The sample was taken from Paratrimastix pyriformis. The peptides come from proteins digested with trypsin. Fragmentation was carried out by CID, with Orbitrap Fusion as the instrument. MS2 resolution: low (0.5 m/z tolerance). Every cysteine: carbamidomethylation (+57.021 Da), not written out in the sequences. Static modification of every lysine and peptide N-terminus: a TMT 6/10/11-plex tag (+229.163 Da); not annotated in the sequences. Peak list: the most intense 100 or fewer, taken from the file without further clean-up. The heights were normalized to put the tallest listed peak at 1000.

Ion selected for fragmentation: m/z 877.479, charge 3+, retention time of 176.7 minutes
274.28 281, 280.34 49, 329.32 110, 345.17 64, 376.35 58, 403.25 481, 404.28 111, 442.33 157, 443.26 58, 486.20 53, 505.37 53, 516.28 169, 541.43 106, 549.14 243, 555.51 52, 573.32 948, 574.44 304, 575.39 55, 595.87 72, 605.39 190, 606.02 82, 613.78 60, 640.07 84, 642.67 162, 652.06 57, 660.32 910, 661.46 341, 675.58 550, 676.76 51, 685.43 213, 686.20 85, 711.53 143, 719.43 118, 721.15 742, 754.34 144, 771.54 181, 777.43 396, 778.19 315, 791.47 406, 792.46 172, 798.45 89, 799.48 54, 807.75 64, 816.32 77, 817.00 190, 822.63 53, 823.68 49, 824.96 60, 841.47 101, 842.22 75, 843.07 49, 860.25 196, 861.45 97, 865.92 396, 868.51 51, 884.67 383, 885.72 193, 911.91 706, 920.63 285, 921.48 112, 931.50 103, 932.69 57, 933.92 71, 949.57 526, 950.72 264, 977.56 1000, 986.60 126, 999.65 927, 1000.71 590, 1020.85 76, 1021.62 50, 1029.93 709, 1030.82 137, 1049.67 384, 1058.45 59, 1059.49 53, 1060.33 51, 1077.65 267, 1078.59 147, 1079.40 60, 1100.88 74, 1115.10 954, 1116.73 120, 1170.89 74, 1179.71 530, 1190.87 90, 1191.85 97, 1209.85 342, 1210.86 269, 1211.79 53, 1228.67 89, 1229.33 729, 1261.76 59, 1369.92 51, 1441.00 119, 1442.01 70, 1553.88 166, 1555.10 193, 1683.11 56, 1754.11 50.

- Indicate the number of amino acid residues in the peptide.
  Peptide length = 22 residues.

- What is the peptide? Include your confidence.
  VIVTEIDPICALQASMSGLEVR - almost certain

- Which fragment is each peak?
  274.28 is y2, 329.32 is b1, 403.25 is y3, 404.28 is y3 M+1, 442.33 is b2, 443.26 is b2 M+1, 516.28 is y4, 541.43 is b3, 573.32 is y5, 574.44 is y5 M+1, 595.87 is y11(2+), 605.39 is b9(2+), 660.32 is y6, 661.46 is y6 M+1, 685.43 is b10(2+), 711.53 is y13(2+), 721.15 is b11(2+), 771.54 is b5, 777.43 is b12(2+), 791.47 is y7, 792.46 is y7 M+1, 841.47 is b13(2+), 884.67 is b6, 885.72 is b6 M+1, 920.63 is b15(2+), 931.50 is y9-18, 932.69 is y9-18 M+1, 949.57 is y9, 950.72 is y9 M+1, 999.65 is b7, 1000.71 is b7 M+1, 1029.93 is b17(2+), 1077.65 is y10, 1078.59 is y10 M+1, 1191.85 is b9-18, 1209.85 is b9, 1210.86 is b9 M+1, 1228.67 is b21(2+), 1261.76 is y12, 1369.92 is b10, 1553.88 is b12

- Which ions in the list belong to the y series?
  y2, y3, y4, y5, y6, y7, y9, y10, y11, y12 and y13.

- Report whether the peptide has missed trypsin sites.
  No missed sites.